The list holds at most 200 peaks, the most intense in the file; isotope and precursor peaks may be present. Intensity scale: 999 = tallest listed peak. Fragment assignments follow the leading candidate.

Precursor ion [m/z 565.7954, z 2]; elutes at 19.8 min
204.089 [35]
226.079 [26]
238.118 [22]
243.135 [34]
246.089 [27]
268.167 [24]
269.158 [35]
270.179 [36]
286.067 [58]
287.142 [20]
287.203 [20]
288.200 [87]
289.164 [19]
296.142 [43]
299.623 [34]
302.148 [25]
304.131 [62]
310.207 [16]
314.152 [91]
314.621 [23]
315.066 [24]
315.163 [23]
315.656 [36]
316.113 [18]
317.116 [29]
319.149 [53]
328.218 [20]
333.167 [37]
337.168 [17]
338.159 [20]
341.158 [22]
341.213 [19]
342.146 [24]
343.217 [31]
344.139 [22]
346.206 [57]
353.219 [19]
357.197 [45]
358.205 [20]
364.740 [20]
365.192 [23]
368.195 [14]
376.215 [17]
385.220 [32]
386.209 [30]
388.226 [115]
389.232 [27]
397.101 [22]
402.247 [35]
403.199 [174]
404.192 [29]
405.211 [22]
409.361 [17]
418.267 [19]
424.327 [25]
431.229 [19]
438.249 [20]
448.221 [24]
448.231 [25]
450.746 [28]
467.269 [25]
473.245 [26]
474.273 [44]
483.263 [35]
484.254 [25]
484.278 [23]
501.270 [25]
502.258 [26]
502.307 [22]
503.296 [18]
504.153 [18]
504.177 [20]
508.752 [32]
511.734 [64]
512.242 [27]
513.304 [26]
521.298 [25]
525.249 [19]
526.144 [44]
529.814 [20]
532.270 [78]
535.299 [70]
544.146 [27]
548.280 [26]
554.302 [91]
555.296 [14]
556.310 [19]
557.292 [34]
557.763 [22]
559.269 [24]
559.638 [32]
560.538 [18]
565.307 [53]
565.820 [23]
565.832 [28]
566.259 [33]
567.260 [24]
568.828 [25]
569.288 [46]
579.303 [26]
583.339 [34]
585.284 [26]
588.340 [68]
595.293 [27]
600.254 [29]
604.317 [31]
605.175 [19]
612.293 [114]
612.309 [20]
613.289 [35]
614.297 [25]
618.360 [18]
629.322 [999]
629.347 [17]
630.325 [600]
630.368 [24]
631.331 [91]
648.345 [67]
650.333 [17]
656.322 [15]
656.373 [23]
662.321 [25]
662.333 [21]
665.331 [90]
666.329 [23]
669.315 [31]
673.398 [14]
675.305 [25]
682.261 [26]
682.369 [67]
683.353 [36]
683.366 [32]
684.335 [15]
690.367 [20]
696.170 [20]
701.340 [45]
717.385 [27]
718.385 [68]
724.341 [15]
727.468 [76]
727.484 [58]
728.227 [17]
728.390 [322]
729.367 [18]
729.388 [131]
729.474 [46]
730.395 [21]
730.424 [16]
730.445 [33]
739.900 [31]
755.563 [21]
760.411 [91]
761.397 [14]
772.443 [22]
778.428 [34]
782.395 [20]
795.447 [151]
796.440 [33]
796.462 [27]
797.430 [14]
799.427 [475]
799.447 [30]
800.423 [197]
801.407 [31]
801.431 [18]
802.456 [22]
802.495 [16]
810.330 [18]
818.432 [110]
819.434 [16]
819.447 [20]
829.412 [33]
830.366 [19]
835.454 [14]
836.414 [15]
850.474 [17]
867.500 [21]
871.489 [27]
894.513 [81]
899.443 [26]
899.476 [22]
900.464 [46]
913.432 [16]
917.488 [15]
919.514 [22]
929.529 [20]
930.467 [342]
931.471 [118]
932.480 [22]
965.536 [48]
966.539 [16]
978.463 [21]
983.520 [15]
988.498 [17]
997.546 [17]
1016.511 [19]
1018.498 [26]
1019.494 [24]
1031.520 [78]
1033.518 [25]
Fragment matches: 268.167 is int AVP | 288.200 is y2 | 304.131 is int TMA | 314.152 is b3-H2O | 315.163 is y5²⁺ | 385.220 is y3-H2O | 403.199 is b4 | 484.254 is b5-H2O | 532.270 is y4 | 612.293 is y5-NH3 | 629.322 is y5 | 630.325 is y5+i | 631.331 is y5+2i | 728.390 is y6 | 729.388 is y6+i | 730.395 is y6+2i | 782.395 is y7-NH3 | 799.427 is y7 | 913.432 is y8-NH3 | 930.467 is y8 | 931.471 is y8+i | 932.480 is y8+2i | 1031.520 is y9
Peptide: VTMAVPEDLR [high]
Modified residues: none; Chemical formula: C48H83N13O16S; Precursor mass error: -3.4 ppm; Cleavages seen: 7 of 9; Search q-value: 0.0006; Protein match: RNA-binding protein FXR2 (FXR2, P51116); Location: 139-148; Protein's organism: Homo sapiens; Observed mass: 1129.576 Da
Looks chimeric with: SKVDEAVAVLQAHQAK [z=3] - 346.206 is y3 | 483.263 is y4 | 554.302 is y5 | 559.269 is b5 | 795.447 is y7 | 894.513 is y8 | 899.476 is b9

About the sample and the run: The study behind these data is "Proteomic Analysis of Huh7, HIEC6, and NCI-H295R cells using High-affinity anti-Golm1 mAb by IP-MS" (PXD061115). Taxon: Homo sapiens. Peptides were produced with trypsin as the protease. Spectra from Bruker Daltonics timsTOF series.